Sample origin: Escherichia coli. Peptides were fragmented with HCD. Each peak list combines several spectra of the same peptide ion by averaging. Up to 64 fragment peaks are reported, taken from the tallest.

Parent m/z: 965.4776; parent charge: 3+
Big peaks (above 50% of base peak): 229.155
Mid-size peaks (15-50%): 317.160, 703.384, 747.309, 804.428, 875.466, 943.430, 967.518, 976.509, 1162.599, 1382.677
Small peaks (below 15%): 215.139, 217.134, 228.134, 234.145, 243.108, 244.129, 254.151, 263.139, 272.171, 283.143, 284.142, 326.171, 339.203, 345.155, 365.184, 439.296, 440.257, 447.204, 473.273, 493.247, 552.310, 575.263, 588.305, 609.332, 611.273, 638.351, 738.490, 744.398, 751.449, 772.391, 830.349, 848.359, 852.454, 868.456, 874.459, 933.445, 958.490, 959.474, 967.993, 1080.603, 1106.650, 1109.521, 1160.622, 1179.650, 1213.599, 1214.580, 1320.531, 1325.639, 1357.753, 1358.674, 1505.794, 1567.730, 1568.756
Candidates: {"PWYQGDTIPVGIGQGYWTATPIQMSK": "99%"}
Modifications: none
Elemental formula: C134H196N32O38S
Calculated mass: 2893.4109 Da
Organism: Escherichia coli
Order taken from the database: P1-W2, G5-D6, P9-G11, G13-Q14, P21-I22, S25-K26
Peak annotations:
703.384 y6
976.509 y9
1162.599 y10
967.518 y18 2+
943.430 b8-H2O
747.309 b6
804.428 y7
875.466 y8
1382.677 y12
830.349 b7-H2O
440.257 TPIQ internal
958.490 y9-H2O
254.151 PVG internal
284.142 b2
1214.580 b11
339.203 PIQ internal
215.139 TI internal
575.263 b4
848.359 b7
959.474 precursor-H2O 3+
447.204 b3
493.247 y4
234.145 y2
552.310 PVGIGQ internal
365.184 y3
1325.639 y11
243.108 GQG internal
1567.730 y14
1568.756 y14 iso1
228.134 GIG internal
588.305 y5-H2O